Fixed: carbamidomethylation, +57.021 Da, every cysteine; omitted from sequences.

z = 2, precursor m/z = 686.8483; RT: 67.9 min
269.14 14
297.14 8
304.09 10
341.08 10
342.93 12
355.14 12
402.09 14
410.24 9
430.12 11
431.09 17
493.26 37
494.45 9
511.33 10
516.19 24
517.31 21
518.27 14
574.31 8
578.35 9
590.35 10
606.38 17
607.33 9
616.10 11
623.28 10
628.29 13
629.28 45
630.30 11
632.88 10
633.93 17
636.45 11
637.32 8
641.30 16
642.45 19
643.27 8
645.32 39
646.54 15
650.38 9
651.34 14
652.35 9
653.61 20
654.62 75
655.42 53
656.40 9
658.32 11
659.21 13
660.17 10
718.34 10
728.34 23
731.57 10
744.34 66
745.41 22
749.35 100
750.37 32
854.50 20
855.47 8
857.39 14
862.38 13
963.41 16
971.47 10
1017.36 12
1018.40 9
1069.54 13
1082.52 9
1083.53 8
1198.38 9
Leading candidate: (+27.99)-EMLNIVQNVER
Reliability: probable
Chemical formula: C57H97N17O20S; Share of listed intensity explained: 27%; Backbone bonds with an ion: 5 of 10; Organism: Trypanosoma cruzi
Fragment ions: y2 = 304.09; y5 = 645.32; y6 = 744.34; y7 = 857.39; y8 = 971.47; b3 = 402.09; b4 = 516.19; b5 = 629.28; b6 = 728.34; b9 = 1069.54; y5-NH3 = 628.29; b5 iso1 = 630.30; y6 iso1 = 745.41

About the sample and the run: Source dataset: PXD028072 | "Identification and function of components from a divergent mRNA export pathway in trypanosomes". Species of origin: Trypanosoma cruzi Dm28c. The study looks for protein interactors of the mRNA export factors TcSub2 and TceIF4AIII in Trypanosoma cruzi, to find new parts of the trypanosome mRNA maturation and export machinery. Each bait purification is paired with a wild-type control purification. Experimental condition: strain: Dm28c; genotype: wild type. Proteins were subjected to digestion with trypsin. These spectra were measured on LTQ Orbitrap XL ETD. Low-resolution MS/MS; allow 0.5 m/z on fragment masses.